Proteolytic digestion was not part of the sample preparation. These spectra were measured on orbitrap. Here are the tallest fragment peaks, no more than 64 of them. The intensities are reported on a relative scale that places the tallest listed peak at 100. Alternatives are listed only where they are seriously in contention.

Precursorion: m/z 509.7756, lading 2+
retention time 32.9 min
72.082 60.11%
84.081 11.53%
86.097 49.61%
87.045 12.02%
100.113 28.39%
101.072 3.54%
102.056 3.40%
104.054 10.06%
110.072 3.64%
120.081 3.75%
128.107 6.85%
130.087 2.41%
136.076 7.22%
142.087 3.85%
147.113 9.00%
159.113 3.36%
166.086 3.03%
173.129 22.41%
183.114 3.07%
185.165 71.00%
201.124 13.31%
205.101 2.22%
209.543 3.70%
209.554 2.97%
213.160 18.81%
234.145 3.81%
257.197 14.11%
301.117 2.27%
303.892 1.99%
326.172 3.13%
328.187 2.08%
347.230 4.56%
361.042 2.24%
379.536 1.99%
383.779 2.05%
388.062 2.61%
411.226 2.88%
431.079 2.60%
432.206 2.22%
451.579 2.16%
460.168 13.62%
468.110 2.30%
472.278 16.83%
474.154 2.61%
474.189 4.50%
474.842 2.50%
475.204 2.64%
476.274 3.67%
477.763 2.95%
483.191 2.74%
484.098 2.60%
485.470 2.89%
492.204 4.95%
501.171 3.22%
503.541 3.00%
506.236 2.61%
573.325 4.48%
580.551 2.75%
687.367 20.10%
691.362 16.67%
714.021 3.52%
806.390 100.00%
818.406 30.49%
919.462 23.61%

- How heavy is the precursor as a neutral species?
  1017.537 Da, the result of (m/z minus 1.00728) times 2.

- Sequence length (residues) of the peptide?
  Residue count: 9.

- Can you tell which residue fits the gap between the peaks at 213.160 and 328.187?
  The separation is 115.027, consistent with aspartate (D) at residue mass 115.027.

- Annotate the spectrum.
  147.113 y(1) +K, 234.145 y(2) +S, 347.230 y(3) +L, 476.274 y(4) +E, 691.362 y(6) +SQ, 806.390 y(7) +D, 213.160 b(2) +VI, 328.187 b(3) +D, 130.087 y(1)-NH3, 185.165 a(2), 173.129 LS-CO internal, 183.114 LS-H2O internal, 201.124 LS internal, 460.168 DSQE internal, 72.082 imm(V), 84.081 imm(K-NH3), 86.097 imm(L/I), 101.072 imm(Q), 102.056 imm(E)

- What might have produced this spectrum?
  VIDSQELSK [99%]

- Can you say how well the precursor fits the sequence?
  Referenced to the computed m/z of 509.7744, the error is +2.4 ppm.

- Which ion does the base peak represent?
  m/z 806.390 is assigned as y(7), that is, the last 7 residues (DSQELSK), charge 1+.

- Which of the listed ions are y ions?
  y1, y2, y3, y4, y6 and y7.

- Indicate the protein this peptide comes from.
  Osteopontin (SPP1, P10451), residues 260 to 268.